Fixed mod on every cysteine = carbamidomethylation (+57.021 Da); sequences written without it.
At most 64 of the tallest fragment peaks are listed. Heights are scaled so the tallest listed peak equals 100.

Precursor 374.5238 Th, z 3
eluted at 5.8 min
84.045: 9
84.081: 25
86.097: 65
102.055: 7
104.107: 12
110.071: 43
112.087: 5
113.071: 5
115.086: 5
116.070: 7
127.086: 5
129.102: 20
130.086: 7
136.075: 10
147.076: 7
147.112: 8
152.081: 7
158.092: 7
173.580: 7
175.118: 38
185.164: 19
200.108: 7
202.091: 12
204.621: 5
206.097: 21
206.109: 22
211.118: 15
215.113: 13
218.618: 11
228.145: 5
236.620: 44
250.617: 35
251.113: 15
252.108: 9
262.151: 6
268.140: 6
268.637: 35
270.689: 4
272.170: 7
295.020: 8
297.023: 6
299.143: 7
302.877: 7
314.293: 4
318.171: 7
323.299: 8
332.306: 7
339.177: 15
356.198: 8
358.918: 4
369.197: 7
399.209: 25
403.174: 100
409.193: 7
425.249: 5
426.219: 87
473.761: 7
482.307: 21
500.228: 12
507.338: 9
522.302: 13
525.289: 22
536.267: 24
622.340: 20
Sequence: (+42.01)-RM(+15.99)GPPVGGHR
Est. probability: 85%
Formula: C46H76N18O13S | Calculated mass: 1120.5560 Da | Precursor error: -5.7 ppm | Intensity explained: 42% | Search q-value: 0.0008 | Taxon: Mus musculus | Stretches of unproven order: R1-M2, G8-H9
Fragment annotation: 110.071 [imm(H)]; 112.087 [imm(R-NH3)]; 158.092 [y1-NH3]; 173.580 [b2 2+]; 175.118 [y1]; 202.091 [b3 2+]; 250.617 [b4 2+]; 252.108 [internal GGH]; 299.143 [b5 2+]; 339.177 [b3-CH4SO]; 369.197 [y3]; 403.174 [b3]; 409.193 [y4-NH3]; 426.219 [y4]; 500.228 [b4]; 525.289 [y5]; 622.340 [y6]

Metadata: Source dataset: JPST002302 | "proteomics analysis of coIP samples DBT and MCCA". The sample originates from Mus musculus. Recorded for this sample: treatment: anti-DBT antibody pull-down. Peptides were produced with trypsin as the protease. Measured on Q Exactive (HCD).